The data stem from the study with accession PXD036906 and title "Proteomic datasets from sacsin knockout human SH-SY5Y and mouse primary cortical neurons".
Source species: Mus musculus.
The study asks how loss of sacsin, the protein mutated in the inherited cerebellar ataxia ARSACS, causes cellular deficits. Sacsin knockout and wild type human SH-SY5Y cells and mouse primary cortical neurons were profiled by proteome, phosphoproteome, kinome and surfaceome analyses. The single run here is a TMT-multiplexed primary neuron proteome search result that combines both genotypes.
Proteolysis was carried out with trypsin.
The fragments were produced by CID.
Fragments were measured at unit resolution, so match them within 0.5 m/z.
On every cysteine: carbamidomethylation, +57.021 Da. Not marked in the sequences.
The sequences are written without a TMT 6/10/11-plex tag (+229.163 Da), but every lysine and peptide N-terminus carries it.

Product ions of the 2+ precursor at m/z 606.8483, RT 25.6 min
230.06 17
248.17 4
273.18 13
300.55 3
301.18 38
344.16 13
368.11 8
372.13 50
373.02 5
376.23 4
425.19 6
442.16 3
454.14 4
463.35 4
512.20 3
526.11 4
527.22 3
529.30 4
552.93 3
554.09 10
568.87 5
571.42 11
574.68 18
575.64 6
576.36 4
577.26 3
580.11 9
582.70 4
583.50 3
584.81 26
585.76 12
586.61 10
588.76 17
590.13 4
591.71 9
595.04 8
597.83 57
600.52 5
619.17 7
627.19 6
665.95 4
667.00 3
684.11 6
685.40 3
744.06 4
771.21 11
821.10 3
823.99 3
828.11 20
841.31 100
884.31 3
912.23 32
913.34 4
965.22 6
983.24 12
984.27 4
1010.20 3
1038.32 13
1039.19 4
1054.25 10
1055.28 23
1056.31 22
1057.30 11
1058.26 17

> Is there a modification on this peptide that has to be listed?
No.

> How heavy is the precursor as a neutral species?
M = (m/z − 1.00728) × 2 = 1211.682 Da.

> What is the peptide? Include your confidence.
1. AAPGTGSGPLR (0.99)

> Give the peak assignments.
841.31,y(9)
597.83,precursor-H2O++
372.13,b(2)
301.18,b(1)
912.23,y(10)
828.11,b(8)
1038.32,b(10)
344.16,a(2) or y(7)++
273.18,a(1)
771.21,b(7)
368.11,y(3)-NH3
627.19,b(5)
425.19,y(4)-NH3
684.11,b(6)
373.02,b(2) 13C
913.34,y(10) 13C
529.30,y(5)
1039.19,b(10) 13C
526.11,b(4)
442.16,y(4)
512.20,y(5)-NH3

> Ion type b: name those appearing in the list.
b1, b2, b4, b5, b6, b7, b8 and b10.

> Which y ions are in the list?
y4, y5, y9 and y10.